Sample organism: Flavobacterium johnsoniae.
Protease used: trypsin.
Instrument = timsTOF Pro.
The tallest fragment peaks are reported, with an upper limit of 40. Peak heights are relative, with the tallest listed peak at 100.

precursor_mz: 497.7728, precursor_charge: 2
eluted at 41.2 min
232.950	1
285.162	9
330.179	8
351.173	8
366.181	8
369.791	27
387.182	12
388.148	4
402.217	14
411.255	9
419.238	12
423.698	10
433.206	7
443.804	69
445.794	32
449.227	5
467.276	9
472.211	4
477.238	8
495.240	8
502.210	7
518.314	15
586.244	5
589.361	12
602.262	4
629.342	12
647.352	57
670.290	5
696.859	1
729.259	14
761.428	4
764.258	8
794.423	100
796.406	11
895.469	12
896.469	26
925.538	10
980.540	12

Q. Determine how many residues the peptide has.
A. Number of residues: 8.

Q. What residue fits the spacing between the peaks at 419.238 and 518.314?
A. Observed 99.076, residue mass 99.068, matched to valine (V).

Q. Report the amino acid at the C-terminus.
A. Arginine, written R.

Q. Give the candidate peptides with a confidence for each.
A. VTFEVPFR
Match probability: 99%

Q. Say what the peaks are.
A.
419.24	y3
518.31	y4
647.35	y5
794.42	y6
895.47	y7
477.24	b4
402.22	y3-NH3
629.34	y5-H2O
330.18	b3-H2O

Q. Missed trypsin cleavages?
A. None were missed.

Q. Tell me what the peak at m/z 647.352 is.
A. m/z: 647.352 | Ion: y5 | Description: the last 5 residues (EVPFR), charge 1+